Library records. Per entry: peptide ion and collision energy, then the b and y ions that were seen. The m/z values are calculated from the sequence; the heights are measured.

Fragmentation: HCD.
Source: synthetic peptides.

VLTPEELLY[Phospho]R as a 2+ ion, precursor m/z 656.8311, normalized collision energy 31
175.119   12.0 "y1" / 213.160   52.0 "b2" / 314.207   18.0 "b3" / 418.149   9.0 "y2" / 500.231   99.0 "y7²⁺" /
531.233   13.0 "y3" / 550.755   35.0 "y8²⁺" / 644.317   19.0 "y4" / 773.359   20.0 "y5" / 902.402   19.0 "y6" /
999.455   100.0 "y7" / 1100.502   26.0 "y8"

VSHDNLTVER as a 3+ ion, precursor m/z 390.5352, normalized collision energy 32
175.119   69.0 "y1" / 187.108   4.0 "b2" / 202.119   4.0 "y3²⁺" / 252.642   2.0 "y4²⁺" / 277.122   3.0 "b5²⁺" /
304.162   43.0 "y2" / 324.167   7.0 "b3" / 403.230   100.0 "y3" / 439.194   18.0 "b4" / 492.249   4.0 "y8²⁺" /
504.278   81.0 "y4" / 535.765   2.0 "y9²⁺" / 553.237   38.0 "b5" / 617.362   4.0 "y5" / 666.321   10.0 "b6" /
731.405   4.0 "y6" / 846.432   8.0 "y7"

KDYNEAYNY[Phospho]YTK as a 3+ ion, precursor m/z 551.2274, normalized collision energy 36
147.113   30.0 "y1" / 244.129   18.0 "b2" / 248.160   39.0 "y2" / 261.121   2.0 "b4²⁺" / 325.643   7.0 "b5²⁺" /
411.224   42.0 "y3" / 466.184   9.0 "y6²⁺" / 521.235   34.0 "b4" / 650.278   72.0 "b5" / 654.253   61.0 "y4" /
721.315   42.0 "b6" / 768.296   100.0 "y5" / 884.378   2.0 "b7" / 931.360   61.0 "y6" / 1002.397   8.0 "y7"

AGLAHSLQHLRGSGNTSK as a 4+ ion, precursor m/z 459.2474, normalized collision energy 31
129.066   12.0 "b2" / 147.113   19.0 "y1" / 234.145   15.0 "y2" / 242.150   12.0 "b3" / 335.193   4.0 "y3" /
352.856   6.0 "y10³⁺" / 403.709   4.0 "y8²⁺" / 433.237   1.0 "y12³⁺" / 450.246   3.0 "b5" / 460.251   14.0 "y9²⁺" /
462.248   4.0 "y13³⁺" / 462.585   5.0 "b14³⁺" / 506.257   1.0 "y5" / 507.934   83.0 "y14³⁺" / 528.781   33.0 "y10²⁺" /
531.613   50.0 "y15³⁺" / 534.282   1.0 "b16³⁺" / 537.278   5.0 "b6" / 563.292   4.0 "b17³⁺" / 569.308   21.0 "y16³⁺" /
588.315   88.0 "y17³⁺" / 592.810   16.0 "y11²⁺" / 649.352   24.0 "y12²⁺" / 650.362   7.0 "b7" / 692.868   100.0 "y13²⁺" /
693.373   64.0 "b14²⁺" / 750.395   9.0 "b15²⁺" / 761.398   25.0 "y14²⁺" / 778.421   3.0 "b8" / 796.916   14.0 "y15²⁺" /
800.919   3.0 "b16²⁺" / 806.411   1.0 "y8" / 919.496   3.0 "y9" / 1056.554   4.0 "y10"

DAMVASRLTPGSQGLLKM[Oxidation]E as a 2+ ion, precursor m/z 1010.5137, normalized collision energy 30
295.096   26.9 "y2" / 318.112   19.2 "b3" / 417.180   7.7 "b4" / 423.191   38.5 "y3" / 536.275   19.2 "y4" /
686.338   19.2 "b14²⁺" / 706.380   7.7 "y6" / 731.350   11.5 "b7" / 742.880   7.7 "b15²⁺" / 799.422   3.8 "b16²⁺" /
844.435   15.4 "b8" / 917.482   11.5 "y17²⁺" / 936.987   26.9 "b18²⁺" / 945.482   100.0 "b9" / 953.000   11.5 "y18²⁺" /
1075.545   34.6 "y10" / 1186.589   7.7 "b12" / 1314.647   7.7 "b13" / 1371.669   7.7 "b14" / 1484.753   11.5 "b15" /
1597.837   7.7 "b16"

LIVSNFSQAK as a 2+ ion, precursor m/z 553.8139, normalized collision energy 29
147.113   4.0 "y1" / 218.150   3.0 "y2" / 227.175   46.0 "b2" / 326.244   3.0 "b3" / 346.208   3.0 "y3" /
433.241   9.0 "y4" / 440.730   3.0 "y8²⁺" / 580.309   10.0 "y5" / 694.352   12.0 "y6" / 781.384   47.0 "y7" /
880.452   100.0 "y8" / 993.536   6.0 "y9"

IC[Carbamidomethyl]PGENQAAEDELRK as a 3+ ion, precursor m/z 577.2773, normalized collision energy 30
274.122   17.0 "b2" / 416.298   3.0 "y3" / 545.341   3.0 "y4" / 587.297   2.0 "y10²⁺" / 651.818   2.0 "y11²⁺" /
660.367   3.0 "y5" / 680.329   6.0 "y12²⁺" / 728.855   100.0 "y13²⁺" / 789.410   4.0 "y6" / 808.870   4.0 "y14²⁺" /
860.447   7.0 "y7" / 931.484   5.0 "y8" / 1059.543   1.0 "y9" / 1173.586   1.0 "y10"